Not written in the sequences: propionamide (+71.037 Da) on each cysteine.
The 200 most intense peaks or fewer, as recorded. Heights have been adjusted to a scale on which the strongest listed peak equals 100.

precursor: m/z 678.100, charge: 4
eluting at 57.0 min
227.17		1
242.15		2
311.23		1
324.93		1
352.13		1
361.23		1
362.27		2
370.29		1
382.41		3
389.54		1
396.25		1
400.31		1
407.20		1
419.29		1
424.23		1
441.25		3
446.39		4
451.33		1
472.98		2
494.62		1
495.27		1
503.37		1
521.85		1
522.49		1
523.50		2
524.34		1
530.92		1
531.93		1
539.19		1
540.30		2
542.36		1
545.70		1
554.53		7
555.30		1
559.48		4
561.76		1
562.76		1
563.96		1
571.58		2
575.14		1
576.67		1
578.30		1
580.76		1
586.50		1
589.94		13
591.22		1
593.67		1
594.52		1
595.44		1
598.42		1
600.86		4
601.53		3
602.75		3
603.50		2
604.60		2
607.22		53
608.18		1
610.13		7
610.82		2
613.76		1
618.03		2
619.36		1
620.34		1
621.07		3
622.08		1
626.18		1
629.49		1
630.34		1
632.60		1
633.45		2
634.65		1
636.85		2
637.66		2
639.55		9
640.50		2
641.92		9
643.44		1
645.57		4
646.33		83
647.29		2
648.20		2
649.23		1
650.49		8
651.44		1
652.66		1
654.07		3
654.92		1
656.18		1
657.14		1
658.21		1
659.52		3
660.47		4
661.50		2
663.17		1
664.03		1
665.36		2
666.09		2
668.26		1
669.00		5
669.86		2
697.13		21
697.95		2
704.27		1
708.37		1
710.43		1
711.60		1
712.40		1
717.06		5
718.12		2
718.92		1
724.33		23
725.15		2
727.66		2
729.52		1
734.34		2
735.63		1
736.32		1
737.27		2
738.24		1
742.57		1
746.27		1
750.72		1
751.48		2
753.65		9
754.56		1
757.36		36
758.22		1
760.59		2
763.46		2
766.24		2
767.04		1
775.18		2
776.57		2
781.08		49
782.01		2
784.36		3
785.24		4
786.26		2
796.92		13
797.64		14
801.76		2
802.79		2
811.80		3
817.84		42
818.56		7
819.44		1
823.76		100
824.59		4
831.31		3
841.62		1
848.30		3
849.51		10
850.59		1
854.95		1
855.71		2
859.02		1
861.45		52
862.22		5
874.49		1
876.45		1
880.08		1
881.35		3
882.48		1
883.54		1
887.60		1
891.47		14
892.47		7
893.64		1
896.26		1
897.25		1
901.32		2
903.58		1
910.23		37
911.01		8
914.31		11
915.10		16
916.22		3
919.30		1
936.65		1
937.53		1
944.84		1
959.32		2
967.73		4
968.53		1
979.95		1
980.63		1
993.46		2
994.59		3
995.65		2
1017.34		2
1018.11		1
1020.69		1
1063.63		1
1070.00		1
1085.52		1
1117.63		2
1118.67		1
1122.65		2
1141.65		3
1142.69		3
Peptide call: GAIQAVHVDPESLDVAYTTIGGDKPR
Certainty: 99%
Other possibilities: none
Mods: none; Chemical formula: C118H189N33O40; Share of listed intensity explained: 48%; Bond coverage: 11 of 25; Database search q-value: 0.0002; Measured neutral mass: 2708.371 Da
Fragment ions:
ion	m/z
y11++	589.94
y13++ +DV	697.13
y14++ +L	753.65
y15++ +S	796.92
y17++ +PE	910.23
y17+++	607.22
y18++ +D	967.73
y22+++	781.08
y23+++ +Q	823.76
b3 +GAI	242.15
b5 +QA	441.25
b6 +V	540.30
b9 +HVD	891.47
b14++	717.06
y12++ or y18-H2O+++	639.55
y7-H2O or y20+++	724.33
y21+++ or b15-H2O++	757.36
y16++ or y24+++	861.45
b9 isotope	892.47

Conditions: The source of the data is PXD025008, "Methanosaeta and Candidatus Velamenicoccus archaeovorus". Peptides were generated by digestion with trypsin. Instrument and fragmentation method: LTQ Orbitrap Velos, CID. The fragment scans are low resolution (about ±0.5 m/z).